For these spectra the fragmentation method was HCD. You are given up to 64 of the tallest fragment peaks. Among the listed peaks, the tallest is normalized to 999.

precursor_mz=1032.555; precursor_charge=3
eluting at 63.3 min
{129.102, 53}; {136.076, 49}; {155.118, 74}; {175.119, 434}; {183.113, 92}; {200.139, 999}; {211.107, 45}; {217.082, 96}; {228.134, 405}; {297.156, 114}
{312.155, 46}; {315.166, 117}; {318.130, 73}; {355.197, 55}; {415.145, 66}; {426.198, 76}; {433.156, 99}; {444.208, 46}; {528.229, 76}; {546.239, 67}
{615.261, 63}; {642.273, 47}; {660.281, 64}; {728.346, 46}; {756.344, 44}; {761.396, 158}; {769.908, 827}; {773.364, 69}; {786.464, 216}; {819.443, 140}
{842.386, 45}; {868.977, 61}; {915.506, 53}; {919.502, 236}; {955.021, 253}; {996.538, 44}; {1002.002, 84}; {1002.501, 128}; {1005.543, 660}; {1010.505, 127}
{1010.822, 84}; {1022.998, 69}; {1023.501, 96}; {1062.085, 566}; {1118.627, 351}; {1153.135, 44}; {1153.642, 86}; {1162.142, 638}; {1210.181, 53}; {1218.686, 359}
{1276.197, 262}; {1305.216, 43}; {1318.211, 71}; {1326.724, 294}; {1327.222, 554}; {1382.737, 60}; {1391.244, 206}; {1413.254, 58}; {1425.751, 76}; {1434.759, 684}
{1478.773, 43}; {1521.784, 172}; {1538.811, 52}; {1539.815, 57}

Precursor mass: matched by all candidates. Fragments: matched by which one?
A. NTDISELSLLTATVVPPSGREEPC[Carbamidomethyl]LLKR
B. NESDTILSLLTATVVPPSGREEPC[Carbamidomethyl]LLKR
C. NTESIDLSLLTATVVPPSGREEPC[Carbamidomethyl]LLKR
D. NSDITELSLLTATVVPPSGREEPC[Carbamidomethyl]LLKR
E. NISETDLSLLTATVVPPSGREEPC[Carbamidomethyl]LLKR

NISETDLSLLTATVVPPSGREEPC[Carbamidomethyl]LLKR, labeled E. Matched b and y fragment ions: 18 for A, 16 for B, 17 for C, 16 for D and 23 for E.

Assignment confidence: 99%
What each peak is: y1 = 175.119; y6 = 786.464; y7 = 915.506; y13 = 1538.811; y13²⁺ = 769.908; y14²⁺ = 819.443; y15²⁺ = 868.977; y16²⁺ = 919.502; y17²⁺ = 955.021; y18²⁺ = 1005.543; y19²⁺ = 1062.085; y20²⁺ = 1118.627; y21²⁺ = 1162.142; y22²⁺ = 1218.686; y23²⁺ = 1276.197; y24²⁺ = 1326.724; y25²⁺ = 1391.244; y26²⁺ = 1434.759; b2 = 228.134; b3 = 315.166; b4 = 444.208; b6 = 660.281; b7 = 773.364; y13-NH3 = 1521.784; y13-NH3²⁺ = 761.396; y18-H2O²⁺ = 996.538; y21-H2O²⁺ = 1153.135; y22-NH3²⁺ = 1210.181; y24-NH3²⁺ = 1318.211; y25-NH3²⁺ = 1382.737; y26-H2O²⁺ = 1425.751; b2-NH3 = 211.107; b3-H2O = 297.156; b4-H2O = 426.198; b5-NH3 = 528.229; b6-H2O = 642.273; b7-NH3 = 756.344; b8-H2O = 842.386; b15-H2O = 1539.815; a2 = 200.139; int(SE) = 217.082; int(SET) = 318.130; int(SETD) = 433.156; y21-H2O²⁺ 13C = 1153.642; y24²⁺ 13C = 1327.222